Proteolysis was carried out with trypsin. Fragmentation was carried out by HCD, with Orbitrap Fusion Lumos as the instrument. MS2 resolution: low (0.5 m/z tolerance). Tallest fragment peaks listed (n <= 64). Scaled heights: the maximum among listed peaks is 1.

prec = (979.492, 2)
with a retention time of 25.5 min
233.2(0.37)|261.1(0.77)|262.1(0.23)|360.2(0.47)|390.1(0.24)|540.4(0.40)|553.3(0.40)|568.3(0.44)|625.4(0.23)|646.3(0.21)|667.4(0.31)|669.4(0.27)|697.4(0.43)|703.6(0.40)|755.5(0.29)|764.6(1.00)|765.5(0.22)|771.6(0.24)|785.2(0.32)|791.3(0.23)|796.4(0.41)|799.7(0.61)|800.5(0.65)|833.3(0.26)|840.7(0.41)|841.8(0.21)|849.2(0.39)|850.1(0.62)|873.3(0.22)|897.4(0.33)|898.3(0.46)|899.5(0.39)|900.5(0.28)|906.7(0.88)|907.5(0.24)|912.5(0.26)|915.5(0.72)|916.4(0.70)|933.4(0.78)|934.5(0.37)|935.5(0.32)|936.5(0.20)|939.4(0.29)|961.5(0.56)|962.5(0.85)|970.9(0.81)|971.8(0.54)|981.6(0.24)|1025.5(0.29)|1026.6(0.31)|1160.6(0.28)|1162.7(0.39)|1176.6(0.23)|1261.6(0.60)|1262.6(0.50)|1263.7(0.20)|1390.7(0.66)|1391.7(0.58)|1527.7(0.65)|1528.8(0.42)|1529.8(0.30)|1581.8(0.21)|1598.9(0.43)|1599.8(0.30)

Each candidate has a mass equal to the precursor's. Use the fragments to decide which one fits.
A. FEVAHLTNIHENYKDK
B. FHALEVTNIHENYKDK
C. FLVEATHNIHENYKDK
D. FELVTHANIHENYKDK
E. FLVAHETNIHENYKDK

E = FLVAHETNIHENYKDK.

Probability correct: 99%
Assigned peaks: 233.2 = a2; 261.1 = b2; 262.1 = y2; 360.2 = b3; 390.1 = y3; 553.3 = y4; 568.3 = b5; 646.3 = b11++; 667.4 = y5; 669.4 = a6; 697.4 = b6; 703.6 = b12++; 755.5 = y12-H2O++; 764.6 = y12++; 796.4 = y6; 912.5 = b8; 933.4 = y7; 934.5 = y7 isotope; 1025.5 = b9; 1160.6 = y9; 1162.7 = b10; 1261.6 = y10; 1262.6 = y10 isotope; 1390.7 = y11; 1391.7 = y11 isotope; 1527.7 = y12; 1528.8 = y12 isotope; 1581.8 = y13-NH3; 1598.9 = y13; 1599.8 = y13 isotope